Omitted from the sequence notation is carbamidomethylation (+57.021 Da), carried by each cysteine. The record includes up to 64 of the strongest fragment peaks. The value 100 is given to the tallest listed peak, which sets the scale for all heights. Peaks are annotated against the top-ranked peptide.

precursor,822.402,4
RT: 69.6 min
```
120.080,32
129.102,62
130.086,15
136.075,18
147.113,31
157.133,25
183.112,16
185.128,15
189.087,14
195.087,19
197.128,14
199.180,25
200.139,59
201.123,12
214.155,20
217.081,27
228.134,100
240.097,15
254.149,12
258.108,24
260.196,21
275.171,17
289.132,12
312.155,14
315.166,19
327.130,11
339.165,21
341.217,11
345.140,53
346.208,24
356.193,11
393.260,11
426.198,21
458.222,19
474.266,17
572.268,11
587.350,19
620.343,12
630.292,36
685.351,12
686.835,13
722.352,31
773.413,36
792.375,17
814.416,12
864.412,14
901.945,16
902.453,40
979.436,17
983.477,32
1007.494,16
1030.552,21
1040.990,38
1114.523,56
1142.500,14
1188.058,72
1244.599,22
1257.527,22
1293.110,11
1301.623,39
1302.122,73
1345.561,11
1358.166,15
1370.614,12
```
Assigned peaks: 228.134 b2, 1302.122 y23^2 13C, 1188.058 y21^2, 129.102 y1-H2O, 200.139 a2, 1114.523 y20^2, 345.140 int. SEQ, 902.453 y9, 1301.623 y23^2, 1040.990 y19^2, 773.413 y8, 120.080 imm(F), 983.477 y18^2, 147.113 y1, 217.081 int. SE, 346.208 y4, 258.108 int. EQ, 1244.599 y22^2, 1030.552 y10, 426.198 b4-H2O, 458.222 int. LSEQ, 587.350 y6, 315.166 b3, 136.075 imm(Y), 474.266 y5, 275.171 y3, 792.375 y21^3, 901.945 y17^2, 240.097 int. EQ-H2O, 130.086 y1-NH3, 1358.166 y24^2, 189.087 int. SE-CO, 201.123 y2-NH3, 685.351 b6, 1293.110 y23-NH3^2, 327.130 int. SEQ-H2O, 572.268 b5, 341.217 int. INI, 356.193 int. QIN
Candidate sequences:
1) [Carbamyl]-ALSEQINIFFDYSGRDLEDKEGEIQAGAK 99%
PTMs: carbamylation on the N-terminus; Theoretical neutral mass: 3285.5790 Da; Explained intensity: 72%; Bond coverage: 18 of 28; Protein's organism: Homo sapiens; Order taken from the database: A1-L2, E4-Q5, S13-D19, G22-E23, G27-A28

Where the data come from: The sample comes from Homo sapiens. Sample details: clinical group: histologically normal; time: fetal; material: testis; extract: basic reversed-phase peptide fractionation; method: basic reversed-phase fractionation, LTQ Orbitrap Elite; fraction: 28. Digestion of the proteins employed trypsin. The fragmentation method was HCD.